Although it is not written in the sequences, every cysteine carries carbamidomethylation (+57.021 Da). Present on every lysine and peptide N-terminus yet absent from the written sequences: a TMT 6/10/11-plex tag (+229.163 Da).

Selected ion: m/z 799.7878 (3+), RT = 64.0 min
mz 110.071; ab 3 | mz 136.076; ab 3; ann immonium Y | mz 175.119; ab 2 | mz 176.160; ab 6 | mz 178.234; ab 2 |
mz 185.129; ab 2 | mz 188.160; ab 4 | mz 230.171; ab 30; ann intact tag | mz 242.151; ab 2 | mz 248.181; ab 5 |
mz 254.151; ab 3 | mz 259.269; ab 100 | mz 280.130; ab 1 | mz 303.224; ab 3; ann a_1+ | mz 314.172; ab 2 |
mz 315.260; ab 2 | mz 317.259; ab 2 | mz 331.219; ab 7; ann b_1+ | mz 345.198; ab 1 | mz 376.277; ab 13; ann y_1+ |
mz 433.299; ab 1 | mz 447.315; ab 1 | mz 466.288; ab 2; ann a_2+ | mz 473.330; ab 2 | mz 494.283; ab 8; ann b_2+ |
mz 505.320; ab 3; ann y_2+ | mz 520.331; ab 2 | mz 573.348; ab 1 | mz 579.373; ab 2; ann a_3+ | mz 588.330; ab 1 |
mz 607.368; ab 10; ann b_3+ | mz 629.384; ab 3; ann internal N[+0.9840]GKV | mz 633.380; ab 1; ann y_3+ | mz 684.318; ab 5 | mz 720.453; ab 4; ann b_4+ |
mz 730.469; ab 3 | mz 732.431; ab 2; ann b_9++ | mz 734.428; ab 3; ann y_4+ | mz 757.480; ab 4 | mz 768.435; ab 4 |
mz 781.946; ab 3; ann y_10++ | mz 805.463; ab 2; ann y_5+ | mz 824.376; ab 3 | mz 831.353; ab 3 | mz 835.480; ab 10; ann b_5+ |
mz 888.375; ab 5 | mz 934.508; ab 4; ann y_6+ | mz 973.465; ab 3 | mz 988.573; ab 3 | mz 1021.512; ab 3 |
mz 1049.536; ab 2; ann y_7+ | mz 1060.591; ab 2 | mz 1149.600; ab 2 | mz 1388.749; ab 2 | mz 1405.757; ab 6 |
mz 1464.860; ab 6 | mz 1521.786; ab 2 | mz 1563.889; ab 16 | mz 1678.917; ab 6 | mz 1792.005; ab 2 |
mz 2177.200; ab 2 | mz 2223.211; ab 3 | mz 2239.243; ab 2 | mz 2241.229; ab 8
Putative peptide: TYLIN[+0.9840]GKVDEATQEK 99%
Modifications: deamidation on N5 | Precursor mass error: +0.3 ppm | Cleavages seen: 12 of 14 | Source protein: Ribonuclease R (rnr, O32231) | Location: 574-588 | Order taken from the database: G6-V8

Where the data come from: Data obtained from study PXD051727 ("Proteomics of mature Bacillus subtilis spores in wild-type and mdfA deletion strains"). Sampled organism(s): Bacillus subtilis PY79. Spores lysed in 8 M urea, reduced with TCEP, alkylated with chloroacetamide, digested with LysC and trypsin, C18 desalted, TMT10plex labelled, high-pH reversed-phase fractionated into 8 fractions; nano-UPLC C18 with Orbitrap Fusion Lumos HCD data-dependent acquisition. Recorded for this sample: strain: PY79; material: mature spores; extract: high pH reversed-phase peptide fraction; fraction: 3. Protein digestion was performed with trypsin.